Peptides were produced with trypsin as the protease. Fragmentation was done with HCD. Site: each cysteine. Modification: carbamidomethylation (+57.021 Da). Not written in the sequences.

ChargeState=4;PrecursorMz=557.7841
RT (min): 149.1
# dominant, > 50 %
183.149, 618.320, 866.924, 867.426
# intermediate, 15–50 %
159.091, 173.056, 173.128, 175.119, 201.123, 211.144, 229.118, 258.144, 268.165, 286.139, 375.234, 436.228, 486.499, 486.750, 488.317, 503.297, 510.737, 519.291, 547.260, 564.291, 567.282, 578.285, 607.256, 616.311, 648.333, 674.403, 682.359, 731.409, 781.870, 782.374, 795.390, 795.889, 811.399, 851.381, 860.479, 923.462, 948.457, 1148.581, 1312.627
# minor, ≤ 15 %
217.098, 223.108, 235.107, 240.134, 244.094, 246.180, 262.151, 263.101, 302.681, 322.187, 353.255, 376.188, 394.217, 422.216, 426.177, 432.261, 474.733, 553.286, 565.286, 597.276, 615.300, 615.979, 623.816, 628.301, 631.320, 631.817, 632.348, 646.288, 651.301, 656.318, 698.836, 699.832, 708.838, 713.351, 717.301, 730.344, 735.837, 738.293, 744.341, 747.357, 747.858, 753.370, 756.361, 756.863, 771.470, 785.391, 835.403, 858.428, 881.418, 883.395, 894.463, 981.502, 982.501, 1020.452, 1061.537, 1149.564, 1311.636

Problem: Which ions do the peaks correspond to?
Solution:
- 159.091: imm(W)
- 173.056: b2
- 246.180: y2
- 258.144: a3
- 268.165: GLP internal
- 286.139: b3
- 432.261: y3
- 474.733: y7 2+
- 486.499: y17 4+
- 486.750: y17 4+ isotope
- 519.291: y4
- 553.286: parent-H2O 4+
- 578.285: y15 3+
- 615.979: y16 3+
- 648.333: y17 3+
- 656.318: y10 2+
- 682.359: y5
- 753.370: y12 2+
- 781.870: y13 2+
- 782.374: y13 2+ isotope
- 811.399: y6
- 866.924: y15 2+
- 867.426: y15 2+ isotope
- 923.462: y16 2+
- 948.457: y7
- 1061.537: y8
- 1148.581: y9
- 1149.564: b12-H2O
- 1311.636: y10

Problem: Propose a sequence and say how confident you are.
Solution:
- DGLPLGIGGHYSLHEYSWVK (firm, 99%)